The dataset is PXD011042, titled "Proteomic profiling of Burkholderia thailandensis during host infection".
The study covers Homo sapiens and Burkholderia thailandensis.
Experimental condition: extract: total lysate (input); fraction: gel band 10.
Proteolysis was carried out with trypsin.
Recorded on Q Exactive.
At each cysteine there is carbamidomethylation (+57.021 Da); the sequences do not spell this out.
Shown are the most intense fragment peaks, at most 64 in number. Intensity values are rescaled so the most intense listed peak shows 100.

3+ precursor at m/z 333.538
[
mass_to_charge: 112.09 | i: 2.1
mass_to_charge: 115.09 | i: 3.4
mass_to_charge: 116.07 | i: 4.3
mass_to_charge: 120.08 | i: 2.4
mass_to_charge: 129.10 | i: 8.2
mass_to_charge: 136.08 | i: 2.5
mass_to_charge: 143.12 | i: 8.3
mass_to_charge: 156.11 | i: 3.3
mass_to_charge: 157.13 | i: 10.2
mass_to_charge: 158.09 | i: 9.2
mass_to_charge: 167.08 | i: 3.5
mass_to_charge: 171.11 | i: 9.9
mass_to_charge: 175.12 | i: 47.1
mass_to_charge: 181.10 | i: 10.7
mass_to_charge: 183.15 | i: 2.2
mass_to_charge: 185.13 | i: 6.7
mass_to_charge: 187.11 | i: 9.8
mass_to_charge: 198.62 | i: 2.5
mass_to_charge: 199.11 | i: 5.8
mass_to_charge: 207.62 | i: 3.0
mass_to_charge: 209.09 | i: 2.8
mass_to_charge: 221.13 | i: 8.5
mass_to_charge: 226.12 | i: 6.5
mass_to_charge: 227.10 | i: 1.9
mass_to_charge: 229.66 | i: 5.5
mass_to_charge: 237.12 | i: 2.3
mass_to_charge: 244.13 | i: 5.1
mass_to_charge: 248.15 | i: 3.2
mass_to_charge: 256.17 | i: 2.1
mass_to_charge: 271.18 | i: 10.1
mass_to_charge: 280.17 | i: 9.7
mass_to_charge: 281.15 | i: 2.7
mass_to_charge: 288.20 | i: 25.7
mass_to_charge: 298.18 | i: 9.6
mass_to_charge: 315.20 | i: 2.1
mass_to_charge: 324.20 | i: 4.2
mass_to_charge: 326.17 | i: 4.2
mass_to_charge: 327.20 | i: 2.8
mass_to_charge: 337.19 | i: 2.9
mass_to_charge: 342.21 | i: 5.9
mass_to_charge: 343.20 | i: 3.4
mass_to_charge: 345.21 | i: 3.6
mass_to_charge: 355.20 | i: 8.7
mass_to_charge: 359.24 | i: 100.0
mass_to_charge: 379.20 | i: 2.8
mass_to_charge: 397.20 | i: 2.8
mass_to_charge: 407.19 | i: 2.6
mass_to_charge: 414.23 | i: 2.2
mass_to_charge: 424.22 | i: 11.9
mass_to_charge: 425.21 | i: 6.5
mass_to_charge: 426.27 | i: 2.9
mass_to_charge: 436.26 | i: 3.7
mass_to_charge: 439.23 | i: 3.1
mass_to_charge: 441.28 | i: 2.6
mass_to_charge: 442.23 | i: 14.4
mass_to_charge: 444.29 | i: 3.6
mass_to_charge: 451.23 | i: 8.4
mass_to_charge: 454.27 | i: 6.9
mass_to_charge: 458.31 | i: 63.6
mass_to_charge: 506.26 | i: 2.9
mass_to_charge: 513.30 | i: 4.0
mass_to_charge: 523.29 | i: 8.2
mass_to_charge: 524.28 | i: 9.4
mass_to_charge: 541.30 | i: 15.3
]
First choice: DKPTVVALR (near certain)
Molecular formula: C44H79N13O13 | Bond coverage: 6 of 8 | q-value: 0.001 | Taxon: Burkholderia thailandensis | Residues the ladder does not order: D1-K2, P3-T4
Assigned peaks:
[
mass_to_charge: 112.09 | i: 2.1 | annotation: Imm-R-NH3
mass_to_charge: 115.09 | i: 3.4 | annotation: n/a
mass_to_charge: 116.07 | i: 4.3 | annotation: n/a
mass_to_charge: 120.08 | i: 2.4 | annotation: n/a
mass_to_charge: 129.10 | i: 8.2 | annotation: n/a
mass_to_charge: 136.08 | i: 2.5 | annotation: n/a
mass_to_charge: 143.12 | i: 8.3 | annotation: internal VA-CO
mass_to_charge: 156.11 | i: 3.3 | annotation: n/a
mass_to_charge: 157.13 | i: 10.2 | annotation: internal AL-CO
mass_to_charge: 158.09 | i: 9.2 | annotation: y1-NH3+
mass_to_charge: 167.08 | i: 3.5 | annotation: n/a
mass_to_charge: 171.11 | i: 9.9 | annotation: internal VA
mass_to_charge: 175.12 | i: 47.1 | annotation: y1+
mass_to_charge: 181.10 | i: 10.7 | annotation: internal PT-H2O
mass_to_charge: 183.15 | i: 2.2 | annotation: n/a
mass_to_charge: 185.13 | i: 6.7 | annotation: internal AL
mass_to_charge: 187.11 | i: 9.8 | annotation: n/a
mass_to_charge: 198.62 | i: 2.5 | annotation: n/a
mass_to_charge: 199.11 | i: 5.8 | annotation: internal PT
mass_to_charge: 207.62 | i: 3.0 | annotation: n/a
mass_to_charge: 209.09 | i: 2.8 | annotation: n/a
mass_to_charge: 221.13 | i: 8.5 | annotation: n/a
mass_to_charge: 226.12 | i: 6.5 | annotation: b2-H2O+
mass_to_charge: 227.10 | i: 1.9 | annotation: b2-NH3+
mass_to_charge: 229.66 | i: 5.5 | annotation: y4++
mass_to_charge: 237.12 | i: 2.3 | annotation: n/a
mass_to_charge: 244.13 | i: 5.1 | annotation: b2+
mass_to_charge: 248.15 | i: 3.2 | annotation: n/a
mass_to_charge: 256.17 | i: 2.1 | annotation: n/a
mass_to_charge: 271.18 | i: 10.1 | annotation: y2-NH3+
mass_to_charge: 280.17 | i: 9.7 | annotation: internal PTV-H2O
mass_to_charge: 281.15 | i: 2.7 | annotation: n/a
mass_to_charge: 288.20 | i: 25.7 | annotation: y2+
mass_to_charge: 298.18 | i: 9.6 | annotation: internal PTV
mass_to_charge: 315.20 | i: 2.1 | annotation: n/a
mass_to_charge: 324.20 | i: 4.2 | annotation: n/a
mass_to_charge: 326.17 | i: 4.2 | annotation: n/a
mass_to_charge: 327.20 | i: 2.8 | annotation: internal KPT
mass_to_charge: 337.19 | i: 2.9 | annotation: n/a
mass_to_charge: 342.21 | i: 5.9 | annotation: y3-NH3+
mass_to_charge: 343.20 | i: 3.4 | annotation: n/a
mass_to_charge: 345.21 | i: 3.6 | annotation: n/a
mass_to_charge: 355.20 | i: 8.7 | annotation: n/a
mass_to_charge: 359.24 | i: 100.0 | annotation: y3+
mass_to_charge: 379.20 | i: 2.8 | annotation: n/a
mass_to_charge: 397.20 | i: 2.8 | annotation: n/a
mass_to_charge: 407.19 | i: 2.6 | annotation: n/a
mass_to_charge: 414.23 | i: 2.2 | annotation: a4+
mass_to_charge: 424.22 | i: 11.9 | annotation: b4-H2O+
mass_to_charge: 425.21 | i: 6.5 | annotation: b4-NH3+
mass_to_charge: 426.27 | i: 2.9 | annotation: internal KPTV
mass_to_charge: 436.26 | i: 3.7 | annotation: n/a
mass_to_charge: 439.23 | i: 3.1 | annotation: n/a
mass_to_charge: 441.28 | i: 2.6 | annotation: y4-NH3+
mass_to_charge: 442.23 | i: 14.4 | annotation: b4+
mass_to_charge: 444.29 | i: 3.6 | annotation: n/a
mass_to_charge: 451.23 | i: 8.4 | annotation: n/a
mass_to_charge: 454.27 | i: 6.9 | annotation: n/a
mass_to_charge: 458.31 | i: 63.6 | annotation: y4+
mass_to_charge: 506.26 | i: 2.9 | annotation: n/a
mass_to_charge: 513.30 | i: 4.0 | annotation: a5+
mass_to_charge: 523.29 | i: 8.2 | annotation: b5-H2O+
mass_to_charge: 524.28 | i: 9.4 | annotation: b5-NH3+
mass_to_charge: 541.30 | i: 15.3 | annotation: b5+
]